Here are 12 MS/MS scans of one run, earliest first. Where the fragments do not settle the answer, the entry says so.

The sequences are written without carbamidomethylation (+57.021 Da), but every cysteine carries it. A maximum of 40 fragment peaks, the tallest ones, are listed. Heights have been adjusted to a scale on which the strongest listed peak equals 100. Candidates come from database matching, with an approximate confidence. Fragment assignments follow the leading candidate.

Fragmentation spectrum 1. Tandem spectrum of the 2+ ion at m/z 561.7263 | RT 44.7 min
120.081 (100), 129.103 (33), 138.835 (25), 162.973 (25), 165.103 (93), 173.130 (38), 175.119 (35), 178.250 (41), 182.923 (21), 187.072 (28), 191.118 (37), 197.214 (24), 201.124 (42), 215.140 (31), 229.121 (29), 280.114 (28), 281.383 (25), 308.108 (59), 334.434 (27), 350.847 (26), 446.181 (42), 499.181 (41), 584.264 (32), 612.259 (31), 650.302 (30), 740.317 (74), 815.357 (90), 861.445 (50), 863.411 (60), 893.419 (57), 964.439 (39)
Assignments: y8 815.357 | b2 308.108 | y2-NH3 187.072 | y7-H2O 740.317 | a2 280.114 | immonium F 120.081
Putative IDs:
- FCGGSHCLQG (0.60)

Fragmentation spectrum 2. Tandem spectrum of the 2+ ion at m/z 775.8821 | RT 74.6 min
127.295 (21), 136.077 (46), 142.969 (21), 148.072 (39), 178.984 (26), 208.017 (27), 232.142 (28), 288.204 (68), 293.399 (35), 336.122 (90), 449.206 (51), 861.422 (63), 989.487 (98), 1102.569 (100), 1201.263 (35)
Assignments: y2 232.142 | y9 861.422 | y10 989.487 | y11 1102.569 | b3 336.122 | b4 449.206 | immonium Y 136.077
Putative IDs:
- GDYIIQNSANSGVGR (0.90)
Theoretical neutral mass: 1549.7485 Da; Mass error: +0.7 ppm; Share of listed intensity explained: 64%; Bonds covered: 5 of 14; From protein: Enoyl-[acyl-carrier-protein] reductase, mitochondrial (Y48A6B.9, Q9XXC8); Taxon: Caenorhabditis elegans

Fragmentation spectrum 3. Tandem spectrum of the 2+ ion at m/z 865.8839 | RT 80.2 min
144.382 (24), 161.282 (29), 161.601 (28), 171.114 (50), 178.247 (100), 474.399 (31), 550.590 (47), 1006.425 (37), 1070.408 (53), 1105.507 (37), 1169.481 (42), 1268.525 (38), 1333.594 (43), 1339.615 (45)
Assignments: y9 1070.408 | y10 1169.481 | b2 171.114
Putative IDs:
- VAVEYVDQSGEEM(+15.99)MK (0.30)
- VAVEYVDQSGEEMM(+15.99)K (0.30)
Same sequence; the site is what is uncertain.

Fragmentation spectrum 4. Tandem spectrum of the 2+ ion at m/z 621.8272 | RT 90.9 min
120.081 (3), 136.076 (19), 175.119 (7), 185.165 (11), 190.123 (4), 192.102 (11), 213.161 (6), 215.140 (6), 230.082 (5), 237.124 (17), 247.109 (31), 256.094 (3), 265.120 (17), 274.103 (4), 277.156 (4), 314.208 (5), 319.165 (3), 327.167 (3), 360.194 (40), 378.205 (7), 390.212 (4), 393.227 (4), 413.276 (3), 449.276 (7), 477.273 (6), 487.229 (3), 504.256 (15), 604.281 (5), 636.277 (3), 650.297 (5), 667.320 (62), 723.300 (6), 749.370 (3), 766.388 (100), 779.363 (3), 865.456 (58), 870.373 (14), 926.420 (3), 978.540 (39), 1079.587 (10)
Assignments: y1 175.119 | y4 390.212 | y5 504.256 | y6 667.320 | y7 766.388 | y8 865.456 | y9 978.540 | y10 1079.587 | b2 265.120 | b3 378.205 | b4 477.273 | y5-NH3 487.229 | y6-NH3 650.297 | b2-H2O 247.109 | b3-H2O 360.194 | a2 237.124 | a4 449.276 | int. LV-CO 185.165 | int. LV 213.161 | int. TL 215.140 | int. TLV 314.208 | int. TLVV 413.276 | immonium Y 136.076
Putative IDs:
- YTLVVYNSAGR (0.99)
Theoretical neutral mass: 1241.6404 Da; Mass error: -0.5 ppm; Share of listed intensity explained: 86%; Bonds covered: 8 of 10; From protein: Kettin homolog (ketn-1, V6CLP5); Taxon: Caenorhabditis elegans

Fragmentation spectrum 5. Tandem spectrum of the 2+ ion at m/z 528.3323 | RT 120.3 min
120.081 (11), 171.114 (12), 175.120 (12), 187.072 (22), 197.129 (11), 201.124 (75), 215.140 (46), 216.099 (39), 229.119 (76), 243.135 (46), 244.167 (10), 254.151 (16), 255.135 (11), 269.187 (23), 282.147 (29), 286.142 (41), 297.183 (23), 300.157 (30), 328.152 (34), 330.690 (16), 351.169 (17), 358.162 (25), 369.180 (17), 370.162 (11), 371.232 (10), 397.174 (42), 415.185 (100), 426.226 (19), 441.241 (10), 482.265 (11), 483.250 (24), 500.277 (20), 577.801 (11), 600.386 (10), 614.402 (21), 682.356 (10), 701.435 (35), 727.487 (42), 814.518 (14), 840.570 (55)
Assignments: y1 175.120 | y5 614.402 | y6 727.487 | y7 840.570 | b2 216.099
Putative IDs:
- SQILNVILR (0.99)
Theoretical neutral mass: 1054.6499 Da; Mass error: +0.2 ppm; Share of listed intensity explained: 15%; Bonds covered: 4 of 8; From protein: Mitochondrial sorting homolog (mspn-1, P54815); Taxon: Caenorhabditis elegans

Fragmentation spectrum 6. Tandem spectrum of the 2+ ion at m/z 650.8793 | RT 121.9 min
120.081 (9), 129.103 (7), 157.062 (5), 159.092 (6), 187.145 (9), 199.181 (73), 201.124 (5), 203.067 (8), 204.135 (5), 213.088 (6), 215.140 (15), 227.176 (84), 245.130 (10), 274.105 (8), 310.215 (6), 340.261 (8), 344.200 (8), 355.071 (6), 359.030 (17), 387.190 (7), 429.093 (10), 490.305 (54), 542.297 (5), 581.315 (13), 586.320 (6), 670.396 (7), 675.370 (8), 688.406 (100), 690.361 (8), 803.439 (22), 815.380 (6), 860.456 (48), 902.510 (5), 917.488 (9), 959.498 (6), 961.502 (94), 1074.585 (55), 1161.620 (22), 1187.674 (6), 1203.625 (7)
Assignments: y4 490.305 | y6 688.406 | y7 803.439 | y8 860.456 | y9 961.502 | y10 1074.585 | y11 1187.674 | b2 227.176 | b3 340.261 | y1-H2O 129.103 | y6-H2O 670.396 | a2 199.181 | int. IT-CO 187.145 | int. DP 213.088 | int. IT 215.140 | int. PF 245.130 | int. TGD 274.105 | int. PFV 344.200 | int. ITGD 387.190 | int. PTPFV 542.297 | immonium F 120.081
Putative IDs:
- LLITGDPTPFVK (0.99)
Theoretical neutral mass: 1299.7438 Da; Mass error: +0.2 ppm; Share of listed intensity explained: 80%; Bonds covered: 7 of 11; From protein: Muscle M-line assembly protein unc-89 (unc-89, O01761); Taxon: Caenorhabditis elegans

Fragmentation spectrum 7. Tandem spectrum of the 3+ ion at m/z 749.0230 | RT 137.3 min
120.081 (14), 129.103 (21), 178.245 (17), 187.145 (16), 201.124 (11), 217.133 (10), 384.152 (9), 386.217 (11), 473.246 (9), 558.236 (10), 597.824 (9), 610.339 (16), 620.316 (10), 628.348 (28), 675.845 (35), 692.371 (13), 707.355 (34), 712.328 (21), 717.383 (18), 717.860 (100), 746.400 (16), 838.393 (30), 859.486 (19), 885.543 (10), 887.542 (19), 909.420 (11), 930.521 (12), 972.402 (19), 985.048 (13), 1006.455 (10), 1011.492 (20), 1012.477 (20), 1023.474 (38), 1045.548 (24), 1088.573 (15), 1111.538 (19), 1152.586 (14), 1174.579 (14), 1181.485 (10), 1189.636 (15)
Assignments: y3^2+ 187.145 | y6 746.400 | y7 859.486 | y8 930.521 | y9 1045.548 | y10 1174.579 | b7 712.328 | b9 972.402 | y1-H2O 129.103
Putative IDs:
- DGKNPEAMEVEDAIDEEILK (0.90)
Theoretical neutral mass: 2244.0468 Da; Mass error: +0.2 ppm; Share of listed intensity explained: 21%; Bonds covered: 8 of 19; From protein: 26S protease regulatory subunit 6A (rpt-5, O76371); Taxon: Caenorhabditis elegans
Another precursor seems to contribute: HLYTLPGNDVINAMSFSPNR/3 at m/z 749.37, with y3 386.217 | y4 473.246 | y5 620.316 | b5 628.348 | y6 707.355 | y7 838.393 | b9 1011.492 | y9 1023.474

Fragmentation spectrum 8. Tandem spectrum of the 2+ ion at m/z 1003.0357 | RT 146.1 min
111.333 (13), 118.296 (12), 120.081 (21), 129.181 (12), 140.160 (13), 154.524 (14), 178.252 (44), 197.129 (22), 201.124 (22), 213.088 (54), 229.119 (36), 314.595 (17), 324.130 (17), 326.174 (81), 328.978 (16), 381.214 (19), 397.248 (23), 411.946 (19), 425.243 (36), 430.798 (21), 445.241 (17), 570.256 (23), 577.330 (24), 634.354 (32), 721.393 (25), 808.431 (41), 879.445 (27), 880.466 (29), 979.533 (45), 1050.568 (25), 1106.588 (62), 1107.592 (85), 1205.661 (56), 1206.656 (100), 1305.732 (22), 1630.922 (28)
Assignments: y3 381.214 | y5 577.330 | y6 634.354 | y7 721.393 | y8 808.431 | y9 879.445 | y12 1106.588 | y13 1205.661 | b2 229.119 | y18-NH3^2+ 880.466 | b5-H2O 570.256 | a2 201.124 | int. PDL 326.174 | int. PDLV 425.243 | immonium F 120.081
Putative IDs:
- EVFPDLVVGAVASSGPVYAK (0.90)
Theoretical neutral mass: 2004.0568 Da; Mass error: +0.0 ppm; Share of listed intensity explained: 46%; Bonds covered: 9 of 19; From protein: Peptidase S28 (pcp-3, O02252); Taxon: Caenorhabditis elegans

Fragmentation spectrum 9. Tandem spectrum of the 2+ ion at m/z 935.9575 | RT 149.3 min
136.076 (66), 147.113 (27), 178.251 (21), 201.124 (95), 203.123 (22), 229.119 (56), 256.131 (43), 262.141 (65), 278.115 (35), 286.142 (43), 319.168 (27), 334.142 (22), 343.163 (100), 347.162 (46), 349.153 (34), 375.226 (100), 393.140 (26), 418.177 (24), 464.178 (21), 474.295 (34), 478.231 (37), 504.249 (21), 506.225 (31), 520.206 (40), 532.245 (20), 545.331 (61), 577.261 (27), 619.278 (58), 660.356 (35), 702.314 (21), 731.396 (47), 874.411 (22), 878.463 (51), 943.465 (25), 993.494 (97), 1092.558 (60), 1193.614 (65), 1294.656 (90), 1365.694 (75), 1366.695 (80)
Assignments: y1 147.113 | y2 262.141 | y3 375.226 | y4 474.295 | y5 545.331 | y6 660.356 | y7 731.396 | y8 878.463 | y9 993.494 | y10 1092.558 | y11 1193.614 | y12 1294.656 | y13 1365.694 | b2 229.119 | b3 286.142 | b4 343.163 | b5 506.225 | b6 577.261 | a2 201.124 | a5 478.231 | int. GGY 278.115 | int. DFA 334.142 | int. GGYA 349.153 | immonium Y 136.076 | y13 13C 1366.695
Putative IDs:
- DLGGYATTVDFADAVIDK (0.99)
Theoretical neutral mass: 1869.8996 Da; Mass error: +0.4 ppm; Share of listed intensity explained: 77%; Bonds covered: 16 of 17; From protein: Probable isocitrate dehydrogenase [NAD] subunit beta, mitochondrial (idhb-1, Q93353); Taxon: Caenorhabditis elegans

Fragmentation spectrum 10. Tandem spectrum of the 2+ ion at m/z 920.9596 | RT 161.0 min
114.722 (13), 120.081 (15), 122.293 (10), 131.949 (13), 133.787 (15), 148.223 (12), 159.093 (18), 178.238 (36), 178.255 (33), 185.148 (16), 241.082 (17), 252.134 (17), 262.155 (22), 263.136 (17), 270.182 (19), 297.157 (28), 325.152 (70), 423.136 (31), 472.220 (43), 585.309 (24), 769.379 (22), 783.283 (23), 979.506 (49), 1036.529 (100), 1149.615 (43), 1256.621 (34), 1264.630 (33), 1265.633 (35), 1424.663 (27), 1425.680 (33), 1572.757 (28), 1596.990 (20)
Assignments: y2 262.155 | y6 769.379 | y8 979.506 | y9 1036.529 | y10 1149.615 | y11 1264.630 | y12 1424.663 | b3 270.182 | int. FCD 423.136 | immonium F 120.081 | y11 13C 1265.633
Putative IDs:
- VGIFCDIGPLSCFISR (0.99)
Theoretical neutral mass: 1839.9012 Da; Mass error: +1.9 ppm; Share of listed intensity explained: 43%; Bonds covered: 8 of 15; From protein: DNA-directed RNA polymerase II subunit RPB7 (rpb-7, Q9N3C9); Taxon: Caenorhabditis elegans

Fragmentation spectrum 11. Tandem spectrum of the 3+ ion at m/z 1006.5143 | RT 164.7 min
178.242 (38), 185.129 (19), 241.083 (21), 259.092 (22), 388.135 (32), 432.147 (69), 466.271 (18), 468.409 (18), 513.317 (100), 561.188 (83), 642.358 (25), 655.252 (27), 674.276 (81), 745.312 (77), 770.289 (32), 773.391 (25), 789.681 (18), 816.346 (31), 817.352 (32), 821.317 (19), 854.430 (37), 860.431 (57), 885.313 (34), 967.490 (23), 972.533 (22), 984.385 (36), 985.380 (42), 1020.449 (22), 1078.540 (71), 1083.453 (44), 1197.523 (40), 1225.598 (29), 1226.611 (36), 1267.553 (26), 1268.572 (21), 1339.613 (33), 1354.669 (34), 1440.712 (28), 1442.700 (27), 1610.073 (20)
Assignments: y4 513.317 | y5 642.358 | y6 773.391 | y7 860.431 | y9 1078.540 | y10 1225.598 | y12 1440.712 | y15^2+ 854.430 | y17^2+ 967.490 | y10 13C 1226.611
Putative IDs:
- VGDVATETVVLPEGPISQFAFSMEPQLR (0.90)
Theoretical neutral mass: 3016.5216 Da; Mass error: -0.2 ppm; Share of listed intensity explained: 29%; Bonds covered: 9 of 27; From protein: Ribosome assembly factor mrt4 (CELE_F10E7.5, Q19302); Taxon: Caenorhabditis elegans

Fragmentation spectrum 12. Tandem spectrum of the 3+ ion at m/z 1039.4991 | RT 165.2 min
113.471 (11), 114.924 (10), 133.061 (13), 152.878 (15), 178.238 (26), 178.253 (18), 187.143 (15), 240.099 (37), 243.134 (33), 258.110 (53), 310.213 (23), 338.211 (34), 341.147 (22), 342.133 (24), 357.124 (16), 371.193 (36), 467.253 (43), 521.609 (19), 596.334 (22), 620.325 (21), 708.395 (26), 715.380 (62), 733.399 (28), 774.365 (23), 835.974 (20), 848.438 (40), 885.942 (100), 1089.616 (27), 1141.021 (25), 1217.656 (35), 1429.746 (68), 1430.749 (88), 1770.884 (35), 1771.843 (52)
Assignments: y5 620.325 | y6 733.399 | y7 848.438 | y9 1089.616 | y10 1217.656 | y12 1429.746 | y12^2+ 715.380 | y15 1770.884 | y15^2+ 885.942 | b3 338.211 | b4 467.253 | b6 708.395 | a3 310.213 | int. EQ-H2O 240.099 | int. IE 243.134 | int. EQ 258.110 | int. PDQ 341.147 | int. PED 342.133 | int. IEQ 371.193 | y12 13C 1430.749
Putative IDs:
- (-17.03)-QIIEQIEGGM(+15.99)FTPEDPDQLKDLSNMLR (0.90)
Theoretical neutral mass: 3115.4842 Da; Mass error: -2.8 ppm; Share of listed intensity explained: 74%; Bonds covered: 10 of 26; From protein: Alpha-1,4 glucan phosphorylase (pygl-1, Q9N5U1); Taxon: Caenorhabditis elegans

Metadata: Source species: Caenorhabditis elegans. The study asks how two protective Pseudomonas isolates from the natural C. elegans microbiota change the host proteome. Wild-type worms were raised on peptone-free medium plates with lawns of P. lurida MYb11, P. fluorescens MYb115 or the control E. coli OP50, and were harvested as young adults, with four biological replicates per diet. Experimental condition: material: whole body; genotype: wild type; treatment: Pseudomonas lurida MYb11; time: 12 h post L4 (young adult); medium: peptone-free medium plates. The protein sample was treated with trypsin for digestion. Note that the data were acquired on Orbitrap Fusion Lumos with HCD fragmentation.